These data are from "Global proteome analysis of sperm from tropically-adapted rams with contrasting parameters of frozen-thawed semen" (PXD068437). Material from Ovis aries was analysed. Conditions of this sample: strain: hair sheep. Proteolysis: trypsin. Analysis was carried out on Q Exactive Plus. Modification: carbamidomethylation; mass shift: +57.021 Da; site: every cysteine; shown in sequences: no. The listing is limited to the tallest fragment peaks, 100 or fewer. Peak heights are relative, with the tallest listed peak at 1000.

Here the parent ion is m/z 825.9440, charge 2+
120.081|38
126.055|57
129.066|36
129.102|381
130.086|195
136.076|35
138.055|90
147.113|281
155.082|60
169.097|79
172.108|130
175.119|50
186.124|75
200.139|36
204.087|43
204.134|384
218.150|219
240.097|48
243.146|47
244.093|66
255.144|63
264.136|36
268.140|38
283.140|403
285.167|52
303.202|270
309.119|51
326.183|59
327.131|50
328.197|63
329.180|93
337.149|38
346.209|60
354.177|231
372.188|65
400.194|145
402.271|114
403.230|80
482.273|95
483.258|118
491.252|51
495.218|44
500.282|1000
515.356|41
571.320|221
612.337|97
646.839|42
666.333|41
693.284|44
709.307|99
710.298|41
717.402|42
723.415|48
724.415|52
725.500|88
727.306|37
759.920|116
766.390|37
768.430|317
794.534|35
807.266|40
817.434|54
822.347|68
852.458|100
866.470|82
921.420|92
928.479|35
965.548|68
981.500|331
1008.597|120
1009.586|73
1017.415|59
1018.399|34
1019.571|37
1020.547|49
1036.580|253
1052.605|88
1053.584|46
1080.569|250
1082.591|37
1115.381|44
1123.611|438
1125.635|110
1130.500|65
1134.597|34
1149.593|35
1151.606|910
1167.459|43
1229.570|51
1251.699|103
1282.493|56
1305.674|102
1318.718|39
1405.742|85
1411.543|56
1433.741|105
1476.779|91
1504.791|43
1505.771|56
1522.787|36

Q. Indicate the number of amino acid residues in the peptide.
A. The peptide has 15 residues.

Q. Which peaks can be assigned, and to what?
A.
y1 +K: 147.113
y2 +A: 218.150
y3 +Q: 346.209
y4 +G: 403.230
y5 +P: 500.282
y6 +A: 571.320
y9 +EEV: 928.479
y12 +PLL: 1251.699
y14++ +QR: 768.430
b2 +DQ: 244.093
b3 +R: 400.194
b6 +PLL: 723.415
b7 +E: 852.458
b8 +E: 981.500
b8++: 491.252
b9 +V: 1080.569
b10 +A: 1151.606
b12 +PG: 1305.674
b13 +Q: 1433.741
y1-H2O: 129.102
y1-NH3: 130.086
y2-H2O: 200.139
y3-H2O: 328.197
y3-NH3: 329.180
y5-NH3: 483.258
y14-NH3++: 759.920
a10: 1123.611
a13: 1405.742
precursor-NH3++: 817.434
internal PG: 155.082
internal AP: 169.097
internal PGQ: 283.140
internal QR: 285.167
internal APGQ: 354.177

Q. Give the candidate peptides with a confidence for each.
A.
* DQRPLLEEVAPGQAK (99%)

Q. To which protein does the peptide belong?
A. Uncharacterized protein (IQCN, A0AC11ESG5), residues 2804 to 2818.

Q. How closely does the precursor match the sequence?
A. theoretical_mz=825.9441; error=-0.1 ppm.

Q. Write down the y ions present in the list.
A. y1, y2, y3, y4, y5, y6, y9, y12 and y14.